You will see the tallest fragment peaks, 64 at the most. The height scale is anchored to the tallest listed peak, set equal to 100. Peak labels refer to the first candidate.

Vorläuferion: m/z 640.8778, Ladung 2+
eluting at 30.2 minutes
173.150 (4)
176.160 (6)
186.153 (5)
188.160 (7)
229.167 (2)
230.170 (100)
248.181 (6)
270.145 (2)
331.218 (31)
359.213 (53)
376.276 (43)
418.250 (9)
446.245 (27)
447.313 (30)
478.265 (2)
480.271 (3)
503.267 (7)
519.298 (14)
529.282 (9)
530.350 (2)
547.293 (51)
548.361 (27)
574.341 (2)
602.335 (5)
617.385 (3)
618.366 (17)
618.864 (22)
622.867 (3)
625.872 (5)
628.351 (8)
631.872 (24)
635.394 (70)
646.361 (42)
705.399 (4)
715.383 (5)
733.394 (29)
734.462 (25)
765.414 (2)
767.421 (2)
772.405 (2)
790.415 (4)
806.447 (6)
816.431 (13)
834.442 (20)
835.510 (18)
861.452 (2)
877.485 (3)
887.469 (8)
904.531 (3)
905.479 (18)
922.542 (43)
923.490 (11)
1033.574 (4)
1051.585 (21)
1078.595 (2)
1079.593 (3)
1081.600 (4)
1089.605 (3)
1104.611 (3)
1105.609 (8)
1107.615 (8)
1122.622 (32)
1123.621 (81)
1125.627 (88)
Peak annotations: 230.17 -> intact tag; 331.22 -> a1; 359.21 -> b1; 376.28 -> y1; 446.25 -> b2; 447.31 -> y2; 519.30 -> a3; 529.28 -> b3-H2O; 530.35 -> y3-H2O; 547.29 -> b3; 548.36 -> y3; 617.39 -> y4-H2O; 618.37 -> y4-NH3; 628.35 -> b4-H2O; 631.87 -> p-H2O^2; 635.39 -> y4; 646.36 -> b4; 705.40 -> a5; 715.38 -> b5-H2O; 733.39 -> b5; 734.46 -> y5; 806.45 -> a6; 816.43 -> b6-H2O; 834.44 -> b6; 835.51 -> y6; 877.49 -> a7; 887.47 -> b7-H2O; 904.53 -> y7-H2O; 905.48 -> b7; 922.54 -> y7
Match: [TMT6plex]-ESTVSTAK[TMT6plex] (0.99)
Modifications: a TMT 6/10/11-plex tag on the N-terminus and a TMT 6/10/11-plex tag on K8; Monoisotopic mass: 1279.7389 Da; Error: +1.7 ppm; Explained intensity: 67%; Bond coverage: 7 of 7; From protein: Junctophilin (jp, Q966S5); Location: 145-152; Taxon: Drosophila melanogaster

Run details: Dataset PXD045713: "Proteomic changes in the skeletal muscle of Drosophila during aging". The sample was sourced from Drosophila melanogaster. Sample conditions: run type: fraction series; strain: w1118; material: thorax (skeletal muscle), male; mixed conditions: age 1 week and 8 weeks; fraction: 9. Enzymatic digestion was performed using trypsin. Mass spectrometer Orbitrap Fusion, fragmentation HCD.